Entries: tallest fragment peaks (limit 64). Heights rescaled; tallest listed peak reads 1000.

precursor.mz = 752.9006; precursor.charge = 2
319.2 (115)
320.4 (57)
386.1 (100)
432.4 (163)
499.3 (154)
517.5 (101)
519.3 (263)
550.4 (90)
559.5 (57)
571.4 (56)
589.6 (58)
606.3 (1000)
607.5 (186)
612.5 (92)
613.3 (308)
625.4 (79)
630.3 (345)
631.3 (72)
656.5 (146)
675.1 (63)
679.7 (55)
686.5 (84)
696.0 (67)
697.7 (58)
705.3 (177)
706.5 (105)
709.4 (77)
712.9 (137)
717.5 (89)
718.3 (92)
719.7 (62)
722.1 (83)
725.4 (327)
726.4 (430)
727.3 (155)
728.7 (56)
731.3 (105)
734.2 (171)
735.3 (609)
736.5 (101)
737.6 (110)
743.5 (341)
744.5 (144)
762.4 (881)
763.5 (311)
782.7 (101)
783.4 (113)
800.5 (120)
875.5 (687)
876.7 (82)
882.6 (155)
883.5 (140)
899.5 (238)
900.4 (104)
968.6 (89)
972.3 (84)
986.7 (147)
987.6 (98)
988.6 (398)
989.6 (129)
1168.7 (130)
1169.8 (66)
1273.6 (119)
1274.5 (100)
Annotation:
- 606.3: y6+
- 762.4: y8+
- 875.5: y9+
- 988.6: y10+
- 630.3: b6+
- 743.5: b7+
- 725.4: b7-H2O+
- 763.5: y8+ isotope
- 519.3: y5+
- 899.5: b9+
- 607.5: y6+ isotope
- 705.3: y7+
- 432.4: y4+
- 499.3: b5-H2O+
- 986.7: b10+
- 744.5: b7+ isotope
- 1168.7: b12-H2O+
- 989.6: y10+ isotope
- 800.5: b8+
- 1273.6: b13+
- 319.2: y3+
- 706.5: y7+ isotope
- 900.4: b9+ isotope
- 1274.5: b13+ isotope
- 386.1: b4-H2O+
- 987.6: b10+ isotope
- 876.7: y9+ isotope
- 709.4: y14++
- 631.3: b6+ isotope
- 1169.8: b12-H2O+ isotope
Leading candidate: SD[Carbamidomethyl]GSLLLGVSSLSGR
Conf.: 35%
Lower-ranked matches: [Carbamidomethyl]-SDGSLLLGVSSLSGR (prob. 15%)
The site of the modification is ambiguous.
Measured neutral mass: 1503.787 Da

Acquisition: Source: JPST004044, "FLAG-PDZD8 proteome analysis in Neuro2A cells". The sample originates from Mus musculus. Conditions of this sample: strain: Neuro2A; material: cells; extract: FLAG immunoprecipitate. Digestion was done with trypsin. Instrument | LTQ Orbitrap. Fragment tolerance: 0.5 m/z.